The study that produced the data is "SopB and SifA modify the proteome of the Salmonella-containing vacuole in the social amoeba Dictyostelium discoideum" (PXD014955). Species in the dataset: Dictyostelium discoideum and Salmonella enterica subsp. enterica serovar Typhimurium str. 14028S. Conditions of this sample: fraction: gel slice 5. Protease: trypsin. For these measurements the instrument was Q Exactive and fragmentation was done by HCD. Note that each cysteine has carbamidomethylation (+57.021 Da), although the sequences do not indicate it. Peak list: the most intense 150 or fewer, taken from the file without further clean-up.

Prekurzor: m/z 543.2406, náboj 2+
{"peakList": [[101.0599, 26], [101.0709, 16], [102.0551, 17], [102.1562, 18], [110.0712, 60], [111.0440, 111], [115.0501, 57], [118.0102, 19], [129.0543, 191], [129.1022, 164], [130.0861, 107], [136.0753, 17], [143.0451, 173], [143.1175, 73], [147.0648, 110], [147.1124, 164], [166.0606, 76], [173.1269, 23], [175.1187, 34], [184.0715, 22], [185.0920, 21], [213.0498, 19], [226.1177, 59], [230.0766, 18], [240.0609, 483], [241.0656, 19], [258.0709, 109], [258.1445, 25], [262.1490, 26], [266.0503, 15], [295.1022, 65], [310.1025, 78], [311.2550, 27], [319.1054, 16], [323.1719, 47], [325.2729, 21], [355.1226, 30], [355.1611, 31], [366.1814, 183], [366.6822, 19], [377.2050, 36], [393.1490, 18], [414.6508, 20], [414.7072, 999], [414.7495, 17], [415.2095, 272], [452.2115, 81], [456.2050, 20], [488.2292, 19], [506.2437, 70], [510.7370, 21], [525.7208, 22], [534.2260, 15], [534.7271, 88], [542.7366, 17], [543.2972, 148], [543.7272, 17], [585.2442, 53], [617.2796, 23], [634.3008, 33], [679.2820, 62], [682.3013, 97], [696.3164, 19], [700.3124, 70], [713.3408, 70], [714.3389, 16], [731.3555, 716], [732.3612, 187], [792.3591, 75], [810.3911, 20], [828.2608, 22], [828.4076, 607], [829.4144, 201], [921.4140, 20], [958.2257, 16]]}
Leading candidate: (fo)-NDPPQETEK (highly likely)
Chemical formula: C44H68N12O20; Monoisotopic mass: 1084.4673 Da; Precursor mass error: -0.6 ppm; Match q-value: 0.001; Residues whose order the peaks leave open: T7-E8
Assigned peaks: y1 = 147.1124; y3 = 377.2050; y4 = 506.2437; y5 = 634.3008; y6 = 731.3555; y6++ = 366.1814; y7 = 828.4076; y7++ = 414.7072; b1 = 143.0451; b2 = 258.0709; b3 = 355.1226; y1-H2O = 129.1022; y1-NH3 = 130.0861; y2-H2O = 258.1445; y4-H2O = 488.2292; y5-NH3 = 617.2796; y6-H2O = 713.3408; y7-H2O = 810.3911; b2-H2O = 240.0609; a1 = 115.0501; a2 = 230.0766; prec-NH3++ = 534.7271; internal PQ = 226.1177; internal PPQ = 323.1719; internal PQE = 355.1611; internal PPQE = 452.2115; internal PQET = 456.2050; internal PPQETE = 682.3013; immonium Q = 101.0709; immonium E = 102.0551; b2-H2O M+1 = 241.0656; y6++ M+1 = 366.6822; y7++ M+1 = 415.2095; y6-H2O M+1 = 714.3389; y6 M+1 = 732.3612; y7 M+1 = 829.4144